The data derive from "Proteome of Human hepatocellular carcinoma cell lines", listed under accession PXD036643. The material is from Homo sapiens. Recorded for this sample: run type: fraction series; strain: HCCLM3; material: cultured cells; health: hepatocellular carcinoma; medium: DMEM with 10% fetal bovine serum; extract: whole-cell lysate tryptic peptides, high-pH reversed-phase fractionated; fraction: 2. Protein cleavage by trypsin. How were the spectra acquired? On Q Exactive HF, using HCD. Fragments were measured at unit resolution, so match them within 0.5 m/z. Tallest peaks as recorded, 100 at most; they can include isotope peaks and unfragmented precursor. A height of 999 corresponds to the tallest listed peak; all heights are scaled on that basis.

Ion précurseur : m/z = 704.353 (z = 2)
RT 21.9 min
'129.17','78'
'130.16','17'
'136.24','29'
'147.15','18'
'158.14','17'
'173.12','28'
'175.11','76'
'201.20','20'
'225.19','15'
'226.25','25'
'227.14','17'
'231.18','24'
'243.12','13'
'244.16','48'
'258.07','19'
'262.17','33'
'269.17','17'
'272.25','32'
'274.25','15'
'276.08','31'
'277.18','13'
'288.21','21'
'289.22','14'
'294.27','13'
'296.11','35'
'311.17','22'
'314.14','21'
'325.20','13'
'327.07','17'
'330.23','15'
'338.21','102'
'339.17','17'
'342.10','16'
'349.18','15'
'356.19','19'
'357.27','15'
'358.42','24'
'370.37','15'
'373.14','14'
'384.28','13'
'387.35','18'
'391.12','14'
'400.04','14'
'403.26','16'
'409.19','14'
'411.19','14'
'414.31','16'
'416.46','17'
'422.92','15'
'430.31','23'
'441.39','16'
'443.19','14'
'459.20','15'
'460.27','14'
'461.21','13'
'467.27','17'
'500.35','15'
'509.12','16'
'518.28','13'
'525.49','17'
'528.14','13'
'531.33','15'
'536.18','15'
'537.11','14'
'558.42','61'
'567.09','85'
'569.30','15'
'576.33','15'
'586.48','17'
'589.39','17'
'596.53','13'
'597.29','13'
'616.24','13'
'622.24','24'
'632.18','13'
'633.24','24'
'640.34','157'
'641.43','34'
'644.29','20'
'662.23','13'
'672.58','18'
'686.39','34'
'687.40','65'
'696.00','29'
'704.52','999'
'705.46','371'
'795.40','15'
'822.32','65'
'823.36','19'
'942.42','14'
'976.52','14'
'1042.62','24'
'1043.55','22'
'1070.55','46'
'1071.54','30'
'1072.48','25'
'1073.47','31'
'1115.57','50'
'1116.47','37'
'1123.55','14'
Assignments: 175.11 (y1) | 338.21 (y2) | 467.27 (y3) | 822.32 (y6) | 518.28 (y8^2+) | 567.09 (y9^2+) | 640.34 (y10^2+) | 276.08 (b2) | 373.14 (b3) | 430.31 (b4) | 1070.55 (b9) | 258.07 (b2-H2O) | 356.19 (b3-NH3) | 569.30 (b5-NH3) | 795.40 (b7-NH3) | 823.36 (y6 M+1) | 1071.54 (b9 M+1)
Possible peptides: {"KFPGRPEEEYR": "firm, 99%"}
Mods: none
Chemical formula: C63H94N18O19
Calculated mass: 1406.6943 Da
Share of listed intensity explained: 19%
Protein: ATP-binding cassette sub-family F member 3 (ABCF3, Q9NUQ8)
Position in protein: 581-591